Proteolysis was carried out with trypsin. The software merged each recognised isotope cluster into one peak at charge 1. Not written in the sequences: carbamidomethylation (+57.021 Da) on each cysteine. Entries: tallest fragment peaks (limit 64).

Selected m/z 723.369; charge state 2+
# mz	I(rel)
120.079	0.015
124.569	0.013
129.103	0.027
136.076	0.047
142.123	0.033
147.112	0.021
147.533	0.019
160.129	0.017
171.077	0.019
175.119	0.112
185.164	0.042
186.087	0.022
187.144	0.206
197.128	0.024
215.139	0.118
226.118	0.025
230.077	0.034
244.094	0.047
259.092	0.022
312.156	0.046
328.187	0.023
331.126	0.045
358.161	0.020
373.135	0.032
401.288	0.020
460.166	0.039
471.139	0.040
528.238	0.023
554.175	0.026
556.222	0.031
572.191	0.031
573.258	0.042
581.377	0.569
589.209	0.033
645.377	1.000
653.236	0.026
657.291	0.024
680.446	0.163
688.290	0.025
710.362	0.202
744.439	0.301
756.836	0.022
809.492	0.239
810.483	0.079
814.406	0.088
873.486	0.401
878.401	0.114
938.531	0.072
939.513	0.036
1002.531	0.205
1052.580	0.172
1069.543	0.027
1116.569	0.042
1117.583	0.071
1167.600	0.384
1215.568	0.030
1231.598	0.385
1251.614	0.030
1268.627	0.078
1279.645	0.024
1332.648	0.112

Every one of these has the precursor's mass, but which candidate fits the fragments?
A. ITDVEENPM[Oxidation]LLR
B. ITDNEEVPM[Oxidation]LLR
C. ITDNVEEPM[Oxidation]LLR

B = ITDNEEVPM[Oxidation]LLR. Matched b and y ions stand at 7 for A, 11 for B and 8 for C.

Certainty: near certain
Interpreted peaks:
  175.119 y(1)
  187.144 a(2)
  197.128 b(2)-H2O
  215.139 b(2)
  230.077 internal-DN
  244.094 internal-NE
  259.092 internal-EE
  312.156 b(3)-H2O
  331.126 internal-TDN
  358.161 internal-EEV
  373.135 internal-NEE
  401.288 y(3)
  460.166 internal-TDNE
  556.222 b(5)-NH3
  573.258 b(5)
  581.377 y(5)-CH4SO
  645.377 y(5)
  680.446 y(6)-CH4SO
  744.439 y(6)
  809.492 y(7)-CH4SO
  873.486 y(7)
  938.531 y(8)-CH4SO
  1002.531 y(8)
  1052.580 y(9)-CH4SO
  1116.569 y(9)
  1167.600 y(10)-CH4SO
  1231.598 y(10)
  1332.648 y(11)